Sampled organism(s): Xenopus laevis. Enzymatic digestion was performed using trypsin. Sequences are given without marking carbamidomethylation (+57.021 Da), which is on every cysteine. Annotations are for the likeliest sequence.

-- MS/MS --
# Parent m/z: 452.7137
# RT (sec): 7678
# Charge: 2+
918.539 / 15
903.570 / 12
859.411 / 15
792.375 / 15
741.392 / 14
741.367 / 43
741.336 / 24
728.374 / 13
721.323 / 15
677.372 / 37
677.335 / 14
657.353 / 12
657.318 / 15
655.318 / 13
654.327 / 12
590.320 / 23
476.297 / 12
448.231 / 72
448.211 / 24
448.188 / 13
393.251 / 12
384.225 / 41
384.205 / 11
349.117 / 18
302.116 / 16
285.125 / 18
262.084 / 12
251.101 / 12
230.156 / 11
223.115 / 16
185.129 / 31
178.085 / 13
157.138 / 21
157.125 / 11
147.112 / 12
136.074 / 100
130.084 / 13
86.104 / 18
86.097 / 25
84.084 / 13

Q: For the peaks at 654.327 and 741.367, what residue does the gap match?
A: Gap of 87.040 observed, consistent with residue mass 87.032 for serine (S).

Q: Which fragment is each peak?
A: 84.08 [K-NH3 immonium]; 130.08 [y1-NH3]; 136.07 [Y immonium]; 147.11 [y1]; 223.12 [a2]; 251.10 [b2]; 349.12 [SNM(+15.99) internal]; 393.25 [y3]; 448.19 [b4-CH4SO]; 590.32 [y5-CH4SO]; 654.33 [y5]; 741.37 [y6]

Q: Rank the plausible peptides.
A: YSNM(+15.99)FVK, good, 90%

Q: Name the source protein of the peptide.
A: Fibrinogen C-terminal domain-containing protein (XELAEV_18021227mg, A0A974D8H2), residues 253 to 259 (shared; other genes: 1).

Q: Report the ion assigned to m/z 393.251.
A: m/z 393.251 corresponds to y3, i.e. the last 3 residues (FVK), charge 1+.